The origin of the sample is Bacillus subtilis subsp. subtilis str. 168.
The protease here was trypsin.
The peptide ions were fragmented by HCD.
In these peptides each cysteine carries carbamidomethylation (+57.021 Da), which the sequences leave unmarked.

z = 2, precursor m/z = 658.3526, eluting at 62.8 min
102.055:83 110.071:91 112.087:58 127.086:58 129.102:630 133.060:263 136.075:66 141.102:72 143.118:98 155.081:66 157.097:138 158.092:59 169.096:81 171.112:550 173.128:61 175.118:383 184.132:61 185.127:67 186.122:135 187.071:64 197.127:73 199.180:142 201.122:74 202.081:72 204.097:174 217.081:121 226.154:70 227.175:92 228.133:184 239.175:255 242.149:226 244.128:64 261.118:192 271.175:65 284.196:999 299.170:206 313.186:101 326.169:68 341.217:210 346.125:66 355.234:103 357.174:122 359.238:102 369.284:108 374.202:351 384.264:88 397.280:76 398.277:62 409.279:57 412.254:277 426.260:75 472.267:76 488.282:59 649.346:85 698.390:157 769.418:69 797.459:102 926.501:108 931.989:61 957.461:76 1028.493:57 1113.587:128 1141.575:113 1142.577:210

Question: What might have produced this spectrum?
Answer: GVSEEVAREALR
Assignment confidence: 99%

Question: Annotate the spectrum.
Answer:
- 175.118: y1
- 359.238: y3
- 488.282: y4
- 472.267: y8^2
- 157.097: b2
- 244.128: b3
- 957.461: b9
- 1028.493: b10
- 1141.575: b11
- 158.092: y1-17
- 271.175: y2-17
- 698.390: y6-17
- 797.459: y7-17
- 926.501: y8-17
- 1142.577: y10-17
- 129.102: a2
- 1113.587: a11
- 649.346: precursor-18^2
- 346.125: int SEE
- 102.055: E immonium
- 112.087: R-17 immonium

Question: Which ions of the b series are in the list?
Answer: b2, b3, b9, b10 and b11.

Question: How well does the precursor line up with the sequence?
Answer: The m/z calculates to 658.3519, so the error is +1.1 ppm.

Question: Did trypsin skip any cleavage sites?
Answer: The missed-cleavage count is 1, with no cut after R8.